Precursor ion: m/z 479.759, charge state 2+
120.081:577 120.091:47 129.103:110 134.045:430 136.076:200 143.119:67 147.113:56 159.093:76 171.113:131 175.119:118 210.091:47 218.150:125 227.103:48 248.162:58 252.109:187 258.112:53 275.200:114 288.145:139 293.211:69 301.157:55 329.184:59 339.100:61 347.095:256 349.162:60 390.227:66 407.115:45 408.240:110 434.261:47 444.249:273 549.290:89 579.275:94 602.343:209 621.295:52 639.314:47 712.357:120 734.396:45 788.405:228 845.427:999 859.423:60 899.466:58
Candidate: IGGEWQLR, 95%
Modified residues: none; Monoisotopic mass: 957.5032 Da; Share of listed intensity explained: 32%; Protein: DNA, SC012 (AO090012000350, Q2UD25); Observed mass: 957.503 Da; Order not shown by the fragments: G3-E4, W5-L7
Peak annotations:
m/z 143.119: a2
m/z 159.093: imm(W)
m/z 171.113: b2
m/z 175.119: y1
m/z 602.343: y4
m/z 788.405: y6
m/z 845.427: y7
Probably mixed in: HNPMVFYDSVTK [z=3] - y1 147.113, y2 248.162, b2 252.109, b3 349.162, y4 434.261, y5 549.290, b5 579.275, y6 712.357, y7 859.423

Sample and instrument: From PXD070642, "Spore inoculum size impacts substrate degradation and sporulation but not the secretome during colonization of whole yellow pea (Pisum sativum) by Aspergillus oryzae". Species in the dataset: Lathyrus oleraceus and Aspergillus oryzae RIB40. The study asks how spore inoculum size affects solid-state fermentation of whole yellow pea by Aspergillus oryzae, grown for 7 days. Aqueous extracts of colonized peas from different inoculum sizes were compared by secretome proteomics, alongside enzyme assays, colonization, biomass loss and sporulation. Conditions of this sample: material: aqueous extract of colonized pea; time: 7 days; medium: whole yellow pea (solid-state fermentation). For digestion, trypsin was used. Spectra were acquired on Orbitrap Exploris 480.